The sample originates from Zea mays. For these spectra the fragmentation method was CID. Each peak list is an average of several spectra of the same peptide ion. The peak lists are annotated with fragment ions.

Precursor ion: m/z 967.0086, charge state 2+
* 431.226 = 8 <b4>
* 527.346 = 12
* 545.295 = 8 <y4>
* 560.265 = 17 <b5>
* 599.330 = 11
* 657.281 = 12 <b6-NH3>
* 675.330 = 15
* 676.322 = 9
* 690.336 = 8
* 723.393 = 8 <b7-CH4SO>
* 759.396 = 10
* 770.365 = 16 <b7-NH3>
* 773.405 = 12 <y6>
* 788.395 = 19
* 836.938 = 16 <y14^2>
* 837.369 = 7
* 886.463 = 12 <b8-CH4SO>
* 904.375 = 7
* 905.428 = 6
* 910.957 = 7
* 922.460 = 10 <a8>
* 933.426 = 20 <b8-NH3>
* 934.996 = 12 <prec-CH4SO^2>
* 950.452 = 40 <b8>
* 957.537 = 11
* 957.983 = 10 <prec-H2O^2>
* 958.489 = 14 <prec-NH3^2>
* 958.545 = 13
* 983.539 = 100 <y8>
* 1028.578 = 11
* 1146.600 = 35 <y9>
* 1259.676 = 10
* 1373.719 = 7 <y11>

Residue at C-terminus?
Arginine, written R.

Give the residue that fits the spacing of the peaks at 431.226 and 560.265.
The residue mass of glutamate (E) is 129.043, which matches the gap of 129.039.

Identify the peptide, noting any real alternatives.
LM[Oxidation]LGENLYPLVEQLER
ID confidence: high

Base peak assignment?
The identity of the m/z 983.539 peak is y8: the last 8 residues (PLVEQLER), charge 1+.

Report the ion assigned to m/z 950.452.
Assignment for m/z 950.452: b8, i.e. the first 8 residues (LMLGENLY), charge 1+.